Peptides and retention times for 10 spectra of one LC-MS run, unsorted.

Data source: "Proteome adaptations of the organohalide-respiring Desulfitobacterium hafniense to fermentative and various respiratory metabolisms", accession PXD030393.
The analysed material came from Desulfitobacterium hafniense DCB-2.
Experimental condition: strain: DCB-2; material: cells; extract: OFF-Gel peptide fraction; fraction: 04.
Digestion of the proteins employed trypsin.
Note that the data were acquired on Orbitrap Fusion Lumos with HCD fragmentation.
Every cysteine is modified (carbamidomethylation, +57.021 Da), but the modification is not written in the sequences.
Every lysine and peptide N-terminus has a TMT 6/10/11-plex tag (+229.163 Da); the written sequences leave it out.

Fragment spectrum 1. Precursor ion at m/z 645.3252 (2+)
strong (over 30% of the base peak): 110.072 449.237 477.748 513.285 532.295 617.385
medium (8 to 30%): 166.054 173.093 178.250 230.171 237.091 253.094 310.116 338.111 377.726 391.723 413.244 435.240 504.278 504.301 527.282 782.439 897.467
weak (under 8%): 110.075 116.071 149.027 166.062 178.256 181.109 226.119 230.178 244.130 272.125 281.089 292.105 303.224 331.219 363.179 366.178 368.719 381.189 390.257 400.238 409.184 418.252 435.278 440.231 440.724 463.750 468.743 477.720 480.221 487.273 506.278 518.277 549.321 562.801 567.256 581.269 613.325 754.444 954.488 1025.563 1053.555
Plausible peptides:
  TSNIHDGVAM(+15.99) (confidence 0.99)
Peak identities: 110.072 imm H | 166.054 y1 | 173.093 y2-CH4SO | 230.171 whole tag | 237.091 y2 | 253.094 int(HD) | 272.125 int(DGV) | 303.224 a1 | 310.116 int(HDG) | 331.219 b1 | 366.178 int(IHD) | 390.257 a2 | 391.723 b5++ | 400.238 b2-H2O | 409.184 int(HDGV) | 418.252 b2 | 440.231 b6-H2O++ | 440.724 b6-NH3++ | 449.237 b6++ | 468.743 b7-H2O++ | 477.748 b7++ | 480.221 y9++ | 504.301 a3 | 518.277 b8-H2O++ | 527.282 b8++ | 532.295 b3 | 562.801 b9++ | 581.269 y6-CH4SO | 613.325 p-CH4SO++ | 754.444 a5 | 782.439 b5 | 897.467 b6 | 954.488 b7 | 1025.563 a8 | 1053.555 b8
Elution time: 52.2 minutes

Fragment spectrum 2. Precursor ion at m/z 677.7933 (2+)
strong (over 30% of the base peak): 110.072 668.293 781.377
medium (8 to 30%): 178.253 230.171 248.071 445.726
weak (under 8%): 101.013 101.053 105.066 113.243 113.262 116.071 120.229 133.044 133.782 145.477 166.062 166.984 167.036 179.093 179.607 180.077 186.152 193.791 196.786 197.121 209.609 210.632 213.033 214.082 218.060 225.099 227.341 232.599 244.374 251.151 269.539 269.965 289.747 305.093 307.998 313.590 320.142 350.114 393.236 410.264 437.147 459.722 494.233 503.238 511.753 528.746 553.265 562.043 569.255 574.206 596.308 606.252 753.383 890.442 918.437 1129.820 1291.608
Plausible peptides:
  YCDLHSCGN (confidence 0.98)
Peak identities: 110.072 imm H | 133.044 imm C(cam) | 218.060 int(CG) | 225.099 int(HS) | 230.171 whole tag | 248.071 int(SC) | 251.151 int(LH) | 305.093 int(SCG) | 350.114 y3 | 393.236 b1 | 437.147 y4 | 459.722 b5++ | 494.233 b6-H2O++ | 503.238 b6++ | 553.265 b2 | 574.206 y5 | 668.293 b3 | 753.383 a4 | 781.377 b4 | 890.442 a5 | 918.437 b5
Elution time: 55.2 minutes

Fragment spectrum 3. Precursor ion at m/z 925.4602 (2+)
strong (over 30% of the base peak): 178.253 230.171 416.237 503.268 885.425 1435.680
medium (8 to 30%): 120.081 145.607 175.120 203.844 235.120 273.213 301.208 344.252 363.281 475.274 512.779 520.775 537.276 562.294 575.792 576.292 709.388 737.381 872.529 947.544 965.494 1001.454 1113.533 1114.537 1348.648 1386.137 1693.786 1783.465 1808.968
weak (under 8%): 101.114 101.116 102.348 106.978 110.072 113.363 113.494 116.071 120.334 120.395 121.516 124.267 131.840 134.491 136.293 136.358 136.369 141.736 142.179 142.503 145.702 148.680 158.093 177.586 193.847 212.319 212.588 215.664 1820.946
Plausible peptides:
  ADSPHLDGQYASFGR (confidence 0.99)
Peak identities: 110.072 imm H | 120.081 imm F | 158.093 y1-NH3 | 175.120 y1 | 230.171 whole tag | 273.213 a1 | 301.208 b1 | 416.237 b2 | 475.274 a3 | 503.268 b3 | 537.276 y5 | 575.792 b9++ | 576.292 b9++ M+1 | 709.388 a5 | 737.381 b5 | 885.425 y8 | 965.494 b7 | 1113.533 y10
Elution time: 71.3 minutes

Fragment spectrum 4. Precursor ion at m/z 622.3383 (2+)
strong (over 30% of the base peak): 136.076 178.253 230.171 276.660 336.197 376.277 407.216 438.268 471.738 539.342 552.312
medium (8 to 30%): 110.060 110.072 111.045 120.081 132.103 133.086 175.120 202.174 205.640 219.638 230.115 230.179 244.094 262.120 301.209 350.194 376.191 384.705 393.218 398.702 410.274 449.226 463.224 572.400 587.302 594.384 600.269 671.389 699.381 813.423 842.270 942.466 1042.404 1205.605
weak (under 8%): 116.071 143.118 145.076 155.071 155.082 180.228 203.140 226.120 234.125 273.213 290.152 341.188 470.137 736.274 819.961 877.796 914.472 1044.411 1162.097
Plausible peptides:
  AHNFNEVAL (confidence 0.99)
Peak identities: 110.072 imm H | 120.081 imm F | 132.103 y1 | 203.140 y2 | 230.171 whole tag | 273.213 a1 | 301.209 b1 | 341.188 b4-H2O++ | 350.194 b4++ | 398.702 b5-NH3++ | 407.216 b5++ | 410.274 a2 | 438.268 b2 | 463.224 b6-NH3++ | 471.738 b6++ | 552.312 b3 | 671.389 a4 | 699.381 b4 | 813.423 b5 | 914.472 a6 | 942.466 b6
Elution time: 77.6 minutes

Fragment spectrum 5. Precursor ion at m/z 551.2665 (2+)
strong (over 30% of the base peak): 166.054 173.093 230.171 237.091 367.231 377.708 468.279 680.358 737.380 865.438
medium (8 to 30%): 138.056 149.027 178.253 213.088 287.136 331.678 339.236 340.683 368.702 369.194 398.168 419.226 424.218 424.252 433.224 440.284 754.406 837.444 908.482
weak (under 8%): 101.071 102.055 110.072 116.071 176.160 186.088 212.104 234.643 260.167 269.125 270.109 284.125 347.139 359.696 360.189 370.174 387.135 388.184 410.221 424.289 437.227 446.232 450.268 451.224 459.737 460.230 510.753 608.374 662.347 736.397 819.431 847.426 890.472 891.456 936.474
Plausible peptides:
  HTPDGQAM(+15.99) (confidence 0.99)
Peak identities: 101.071 imm Q | 102.055 y1-CH4SO | 110.072 imm H | 166.054 y1 | 173.093 y2-CH4SO | 186.088 int(GQ) | 213.088 int(PD) | 230.171 whole tag | 237.091 y2 | 270.109 int(PDG) | 331.678 b4-H2O++ | 339.236 a1 | 340.683 b4++ | 347.139 y3-H2O | 360.189 b5-H2O++ | 367.231 b1 | 369.194 b5++ | 398.168 int(PDGQ) | 424.218 b6-H2O++ | 433.224 b6++ | 440.284 a2 | 450.268 b2-H2O | 459.737 b7-H2O++ | 460.230 b7-NH3++ | 468.279 b2 | 662.347 b4-H2O | 680.358 b4 | 737.380 b5 | 837.444 a6 | 847.426 b6-H2O | 865.438 b6 | 908.482 a7 | 936.474 b7
Elution time: 36.9 minutes

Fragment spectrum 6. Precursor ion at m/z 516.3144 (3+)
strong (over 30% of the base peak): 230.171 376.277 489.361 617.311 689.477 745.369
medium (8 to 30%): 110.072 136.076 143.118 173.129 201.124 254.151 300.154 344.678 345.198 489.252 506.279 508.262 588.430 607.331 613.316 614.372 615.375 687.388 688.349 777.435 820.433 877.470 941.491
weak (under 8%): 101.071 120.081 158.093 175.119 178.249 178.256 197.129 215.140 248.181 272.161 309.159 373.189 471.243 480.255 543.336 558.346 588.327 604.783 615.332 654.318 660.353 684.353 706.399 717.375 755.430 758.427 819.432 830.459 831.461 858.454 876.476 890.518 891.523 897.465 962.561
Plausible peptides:
  N(+0.98)GSQAGITVLK (confidence 0.99)
Peak identities: 101.071 imm Q | 173.129 int(TV-CO) | 197.129 int(IT-H2O) | 201.124 int(TV) | 215.140 int(IT) | 230.171 whole tag | 254.151 int(GIT-H2O) | 272.161 int(GIT) | 345.198 b1 | 376.277 y1 | 471.243 b3-H2O | 489.252 b3 | 489.361 y2 | 588.430 y3 | 617.311 b4 | 660.353 a5 | 688.349 b5 | 689.477 y4 | 717.375 a6 | 745.369 b6 | 830.459 a7 | 858.454 b7 | 941.491 b8-H2O
Elution time: 83.1 minutes

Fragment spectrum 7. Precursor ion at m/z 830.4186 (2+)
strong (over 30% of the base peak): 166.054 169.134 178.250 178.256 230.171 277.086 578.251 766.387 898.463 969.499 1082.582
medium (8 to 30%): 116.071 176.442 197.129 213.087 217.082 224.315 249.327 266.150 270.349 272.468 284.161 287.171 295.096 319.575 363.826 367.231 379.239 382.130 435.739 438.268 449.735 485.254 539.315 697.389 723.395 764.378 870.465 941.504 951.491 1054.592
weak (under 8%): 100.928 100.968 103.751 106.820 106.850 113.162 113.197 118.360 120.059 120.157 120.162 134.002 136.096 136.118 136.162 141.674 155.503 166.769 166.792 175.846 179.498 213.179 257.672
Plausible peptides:
  HATGTSNAIPVSEM(+15.99) (confidence 0.99)
Peak identities: 166.054 y1 | 169.134 int(PV-CO) | 197.129 int(PV) | 217.082 int(SE) | 230.171 whole tag | 266.150 int(PVS-H2O) | 277.086 y2-H2O | 284.161 int(PVS) | 295.096 y2 | 367.231 b1 | 382.130 y3 | 438.268 b2 | 449.735 b7++ | 485.254 b8++ | 539.315 b3 | 578.251 y5 | 697.389 b5 | 870.465 a7 | 898.463 b7 | 941.504 a8 | 951.491 b8-H2O | 969.499 b8 | 1054.592 a9 | 1082.582 b9
Elution time: 59.9 minutes

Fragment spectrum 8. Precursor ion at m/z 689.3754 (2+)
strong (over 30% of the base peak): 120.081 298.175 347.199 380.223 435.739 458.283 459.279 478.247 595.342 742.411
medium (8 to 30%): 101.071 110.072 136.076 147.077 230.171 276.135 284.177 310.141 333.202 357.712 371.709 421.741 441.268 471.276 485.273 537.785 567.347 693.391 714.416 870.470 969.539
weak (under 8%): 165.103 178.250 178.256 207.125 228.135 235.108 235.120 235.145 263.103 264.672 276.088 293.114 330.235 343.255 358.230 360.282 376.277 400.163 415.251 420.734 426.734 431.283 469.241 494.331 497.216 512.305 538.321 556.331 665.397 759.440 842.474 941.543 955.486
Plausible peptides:
  LDHFQVVYQ (confidence 0.99)
Peak identities: 101.071 imm Q | 110.072 imm H | 120.081 imm F | 136.076 imm Y | 147.077 y1 | 228.135 int(QV) | 230.171 whole tag | 276.135 int(FQ) | 293.114 y2-NH3 | 310.141 y2 | 343.255 b1 | 371.709 b4++ | 400.163 int(DHF) | 426.734 b5-H2O++ | 435.739 b5++ | 458.283 b2 | 485.273 b6++ | 567.347 a3 | 595.342 b3 | 714.416 a4 | 742.411 b4 | 842.474 a5 | 870.470 b5 | 941.543 a6 | 969.539 b6
Elution time: 89.1 minutes

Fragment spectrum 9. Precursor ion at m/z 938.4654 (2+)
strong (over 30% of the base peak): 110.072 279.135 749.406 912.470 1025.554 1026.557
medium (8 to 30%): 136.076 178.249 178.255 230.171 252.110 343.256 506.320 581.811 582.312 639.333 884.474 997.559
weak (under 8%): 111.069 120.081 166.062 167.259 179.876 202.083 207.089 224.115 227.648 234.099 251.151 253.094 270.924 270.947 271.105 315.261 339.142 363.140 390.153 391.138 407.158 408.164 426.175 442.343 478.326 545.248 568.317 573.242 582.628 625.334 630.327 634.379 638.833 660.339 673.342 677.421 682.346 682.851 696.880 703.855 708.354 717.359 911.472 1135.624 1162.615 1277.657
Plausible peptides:
  LYQDYIHNSSFPY (confidence 0.99)
Peak identities: 110.072 imm H | 120.081 imm F | 136.076 imm Y | 202.083 int(NS) | 224.115 int(HN-CO) | 230.171 whole tag | 251.151 int(IH) | 252.110 int(HN) | 279.135 y2 | 315.261 a1 | 339.142 int(HNS) | 343.256 b1 | 407.158 int(YQD) | 426.175 int(HNSS) | 478.326 a2 | 506.320 b2 | 581.811 b7++ | 582.312 b7++ M+1 | 634.379 b3 | 638.833 b8++ | 673.342 b9-H2O++ | 682.346 b9++ | 682.851 b9++ M+1 | 749.406 b4 | 884.474 a5 | 912.470 b5 | 997.559 a6 | 1025.554 b6 | 1162.615 b7
Elution time: 100.1 minutes

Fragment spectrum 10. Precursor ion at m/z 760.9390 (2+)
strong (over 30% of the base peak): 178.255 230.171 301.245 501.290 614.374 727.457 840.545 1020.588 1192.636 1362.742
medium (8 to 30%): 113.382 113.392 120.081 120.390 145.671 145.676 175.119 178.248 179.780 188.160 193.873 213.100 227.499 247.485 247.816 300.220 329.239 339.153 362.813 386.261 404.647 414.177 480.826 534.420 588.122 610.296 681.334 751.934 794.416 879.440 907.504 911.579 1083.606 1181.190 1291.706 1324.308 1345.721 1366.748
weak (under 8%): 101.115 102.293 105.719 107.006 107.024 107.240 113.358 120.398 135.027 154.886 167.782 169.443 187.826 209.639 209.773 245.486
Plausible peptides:
  VGDIILAGSSFGR (confidence 0.99)
Peak identities: 120.081 imm F | 175.119 y1 | 230.171 whole tag | 301.245 a1 | 329.239 b1 | 386.261 b2 | 501.290 b3 | 610.296 y6 | 614.374 b4 | 681.334 y7 | 727.457 b5 | 751.934 p-H2O++ | 794.416 y8 | 840.545 b6 | 907.504 y9 | 911.579 b7 | 1020.588 y10 | 1192.636 y12
Elution time: 103.8 minutes